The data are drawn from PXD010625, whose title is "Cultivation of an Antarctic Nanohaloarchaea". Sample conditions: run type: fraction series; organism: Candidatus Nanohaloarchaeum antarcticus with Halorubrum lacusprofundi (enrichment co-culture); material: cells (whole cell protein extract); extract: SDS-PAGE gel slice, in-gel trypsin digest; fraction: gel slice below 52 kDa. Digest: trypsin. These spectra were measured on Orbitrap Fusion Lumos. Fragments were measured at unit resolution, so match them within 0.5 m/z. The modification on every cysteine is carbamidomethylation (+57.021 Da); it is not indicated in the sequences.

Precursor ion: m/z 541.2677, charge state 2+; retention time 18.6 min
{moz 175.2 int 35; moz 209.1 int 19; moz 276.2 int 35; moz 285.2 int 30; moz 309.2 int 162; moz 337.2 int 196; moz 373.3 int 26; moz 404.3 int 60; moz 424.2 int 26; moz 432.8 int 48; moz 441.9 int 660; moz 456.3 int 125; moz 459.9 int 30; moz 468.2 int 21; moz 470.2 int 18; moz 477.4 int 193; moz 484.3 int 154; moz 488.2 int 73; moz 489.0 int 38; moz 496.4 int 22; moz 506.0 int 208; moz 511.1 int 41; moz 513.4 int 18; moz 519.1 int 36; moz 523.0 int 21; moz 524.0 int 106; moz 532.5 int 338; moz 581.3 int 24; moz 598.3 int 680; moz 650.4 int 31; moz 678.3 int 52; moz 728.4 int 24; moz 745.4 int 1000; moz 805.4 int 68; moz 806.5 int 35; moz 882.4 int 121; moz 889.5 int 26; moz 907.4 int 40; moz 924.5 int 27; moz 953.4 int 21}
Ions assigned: 175.2 y1 +R; 276.2 y2 +T; 404.3 y3 +Q; 598.3 y5 +GH; 745.4 y6 +F; 373.3 y6++; 882.4 y7 +H; 441.9 y7++; 953.4 y8 +A; 477.4 y8++; 506.0 y9++ +G; 337.2 b4; 484.3 b5 +F; 678.3 b7 +GH; 907.4 b9 +QT; 581.3 y5-NH3; 728.4 y6-NH3; 432.8 y7-H2O++; 889.5 b9-H2O; 309.2 a4; 456.3 a5; 650.4 a7; 532.5 p-H2O++
Putative peptide: AGAHFGHQTR (very strong)
Modified residues: none
Formula: C46H68N18O13
Theoretical neutral mass: 1080.5213 Da
Precursor mass error: -0.4 ppm
Backbone bonds with an ion: 8 of 9
Observed mass: 1080.521 Da